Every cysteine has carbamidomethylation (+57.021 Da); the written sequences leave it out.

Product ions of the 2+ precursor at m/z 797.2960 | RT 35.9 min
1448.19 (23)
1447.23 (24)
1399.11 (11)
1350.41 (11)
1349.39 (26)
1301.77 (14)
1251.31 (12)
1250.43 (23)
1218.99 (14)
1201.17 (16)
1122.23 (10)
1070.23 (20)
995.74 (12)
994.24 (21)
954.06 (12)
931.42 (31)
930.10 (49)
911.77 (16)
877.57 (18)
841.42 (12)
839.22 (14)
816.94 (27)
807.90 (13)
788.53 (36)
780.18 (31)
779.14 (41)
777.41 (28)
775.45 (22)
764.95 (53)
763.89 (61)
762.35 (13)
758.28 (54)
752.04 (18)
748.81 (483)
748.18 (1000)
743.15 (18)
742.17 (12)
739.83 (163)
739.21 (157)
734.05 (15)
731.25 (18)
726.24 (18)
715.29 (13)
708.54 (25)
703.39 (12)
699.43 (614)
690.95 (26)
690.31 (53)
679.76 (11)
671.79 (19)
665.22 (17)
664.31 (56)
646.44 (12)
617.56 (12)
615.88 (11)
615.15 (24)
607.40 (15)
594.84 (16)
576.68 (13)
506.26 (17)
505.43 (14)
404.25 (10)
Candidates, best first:
#1 HGAS[+79.9663]S[+79.9663]GCLGTMEVK (99%)
Chemical formula: C57H98N18O27P2S2
Calculated mass: 1592.5765 Da
Intensity explained: 36%
From protein: Partitioning defective 6 homolog beta (Pard6b, Q9JK83)
Protein positions: 7-20
Ion assignments:
- y6, 664.31
- y7, 777.41
- y9, 994.24
- b7, 816.94
- b8, 930.10
- b13, 1447.23
- b12-H3PO4, 1250.43
- b13-H3PO4, 1349.39
- precursor-H3PO4++, 748.18
- y6 M+1, 665.22
- b12-H3PO4 M+1, 1251.31
- b13-H3PO4 M+1, 1350.41
- b13 M+1, 1448.19

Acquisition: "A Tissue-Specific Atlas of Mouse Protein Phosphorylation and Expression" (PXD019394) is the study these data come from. Material from Mus musculus was analysed. Conditions of this sample: run type: fraction series; material: testis; extract: phosphopeptides, SCX-IMAC enrichment; fraction: 5. The peptides come from proteins digested with trypsin. Spectra were acquired by CID fragmentation; the instrument was LTQ Orbitrap. Fragment tolerance: 0.5 m/z.